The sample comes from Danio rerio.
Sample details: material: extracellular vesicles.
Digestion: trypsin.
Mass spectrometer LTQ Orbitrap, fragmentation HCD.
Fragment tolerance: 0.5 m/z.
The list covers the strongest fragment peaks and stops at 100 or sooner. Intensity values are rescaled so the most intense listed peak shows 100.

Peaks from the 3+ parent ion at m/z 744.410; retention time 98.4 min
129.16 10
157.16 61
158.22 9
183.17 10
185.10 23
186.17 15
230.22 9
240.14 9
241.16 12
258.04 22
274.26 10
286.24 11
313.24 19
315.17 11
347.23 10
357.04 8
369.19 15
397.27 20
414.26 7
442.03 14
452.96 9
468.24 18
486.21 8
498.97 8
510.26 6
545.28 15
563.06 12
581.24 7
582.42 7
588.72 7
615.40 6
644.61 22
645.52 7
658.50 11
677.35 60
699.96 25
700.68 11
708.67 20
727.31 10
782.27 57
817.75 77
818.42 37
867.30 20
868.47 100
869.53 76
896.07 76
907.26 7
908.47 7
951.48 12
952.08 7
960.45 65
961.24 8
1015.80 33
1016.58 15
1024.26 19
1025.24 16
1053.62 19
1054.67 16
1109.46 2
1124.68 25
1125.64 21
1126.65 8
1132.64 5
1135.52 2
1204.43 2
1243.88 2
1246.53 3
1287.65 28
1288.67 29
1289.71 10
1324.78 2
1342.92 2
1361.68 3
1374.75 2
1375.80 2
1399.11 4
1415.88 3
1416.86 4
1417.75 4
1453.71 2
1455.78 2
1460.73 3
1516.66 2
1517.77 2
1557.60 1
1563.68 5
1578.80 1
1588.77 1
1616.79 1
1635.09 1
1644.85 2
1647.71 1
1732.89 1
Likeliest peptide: ALQEGVAFQYAK(cam)PLLAAEVR (high)
PTMs: carbamidomethylation on K12; Calculated mass: 2230.2110 Da; Matched intensity: 46%; Backbone bonds with an ion: 14 of 19; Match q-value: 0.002; Observed mass: 2230.208 Da
Fragment assignments: 157.16 is a(2) or y(1)-H2O, 185.10 is b(2), 274.26 is y(2), 313.24 is b(3), 414.26 is a(4), 545.28 is y(5), 563.06 is y(10)^2, 644.61 is y(11)^2, 658.50 is y(6), 708.67 is y(12)^2, 782.27 is y(13)^2, 817.75 is y(14)^2, 867.30 is y(15)^2, 868.47 is y(8), 951.48 is y(17)-NH3^2 or y(17)-H2O^2, 960.45 is y(17)^2, 1024.26 is y(18)^2, 1053.62 is y(9), 1124.68 is y(10), 1125.64 is y(10) 13C, 1287.65 is y(11), 1415.88 is y(12), 1460.73 is b(13), 1732.89 is y(15)